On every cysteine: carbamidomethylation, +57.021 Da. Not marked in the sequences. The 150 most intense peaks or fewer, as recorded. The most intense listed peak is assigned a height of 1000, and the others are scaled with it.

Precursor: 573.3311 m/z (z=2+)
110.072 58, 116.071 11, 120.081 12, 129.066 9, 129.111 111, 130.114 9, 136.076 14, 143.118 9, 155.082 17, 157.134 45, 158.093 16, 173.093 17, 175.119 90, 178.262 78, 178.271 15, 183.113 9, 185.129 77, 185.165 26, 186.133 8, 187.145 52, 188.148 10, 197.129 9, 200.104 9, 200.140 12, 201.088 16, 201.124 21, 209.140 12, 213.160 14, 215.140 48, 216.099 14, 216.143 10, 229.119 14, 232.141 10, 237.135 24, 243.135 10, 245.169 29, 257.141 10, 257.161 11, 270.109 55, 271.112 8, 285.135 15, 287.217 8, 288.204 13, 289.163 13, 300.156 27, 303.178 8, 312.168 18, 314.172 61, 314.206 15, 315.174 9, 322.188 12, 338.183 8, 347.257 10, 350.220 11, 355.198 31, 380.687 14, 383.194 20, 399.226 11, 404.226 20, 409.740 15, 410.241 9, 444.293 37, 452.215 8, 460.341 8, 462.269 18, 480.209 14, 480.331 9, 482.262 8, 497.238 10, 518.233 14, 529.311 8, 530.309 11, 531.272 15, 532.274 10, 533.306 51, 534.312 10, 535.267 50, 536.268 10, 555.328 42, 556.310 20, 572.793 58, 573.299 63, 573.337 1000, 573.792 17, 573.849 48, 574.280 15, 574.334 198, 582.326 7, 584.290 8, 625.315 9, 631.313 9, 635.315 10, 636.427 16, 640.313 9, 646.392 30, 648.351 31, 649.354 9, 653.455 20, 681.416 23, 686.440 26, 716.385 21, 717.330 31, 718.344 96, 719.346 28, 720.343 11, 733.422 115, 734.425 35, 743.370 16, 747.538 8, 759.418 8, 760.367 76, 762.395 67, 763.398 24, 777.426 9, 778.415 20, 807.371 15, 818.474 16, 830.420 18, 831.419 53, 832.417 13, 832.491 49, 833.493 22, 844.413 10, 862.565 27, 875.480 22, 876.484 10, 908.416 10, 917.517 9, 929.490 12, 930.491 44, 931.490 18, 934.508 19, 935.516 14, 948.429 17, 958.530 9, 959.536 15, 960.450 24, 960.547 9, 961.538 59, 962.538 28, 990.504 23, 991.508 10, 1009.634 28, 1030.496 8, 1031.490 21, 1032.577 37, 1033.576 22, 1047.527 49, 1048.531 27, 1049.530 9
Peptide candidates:
1) IAEVSIATVSR: 99%
Modifications: none
Calculated mass: 1144.6452 Da
Error: +2.1 ppm
Intensity explained: 17%
Bonds covered: 8 of 10
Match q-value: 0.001
Taxon: Rhizobium etli
What each peak is: 733.42 is y7, 175.12 is y1, 185.13 is b2, 314.17 is b3, 961.54 is y9, 533.31 is y5, 832.49 is y8, 157.13 is a2, 1032.58 is y10, 734.43 is y7 13C, 646.39 is y6, 962.54 is y9 13C, 300.16 is internal AEV, 1033.58 is y10 13C, 833.49 is y8 13C, 462.27 is y4, 158.09 is y1-NH3, 534.31 is y5 13C, 315.17 is b3 13C, 186.13 is b2 13C, 482.26 is b5-H2O

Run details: The sample material stems from Rhizobium etli CFN 42. Experimental condition: strain: CFN42; material: free-living cells; setting: free-living culture; time: 6 h growth; medium: minimal medium with ammonium chloride and succinate. The digestion used trypsin. These are HCD spectra acquired on LTQ.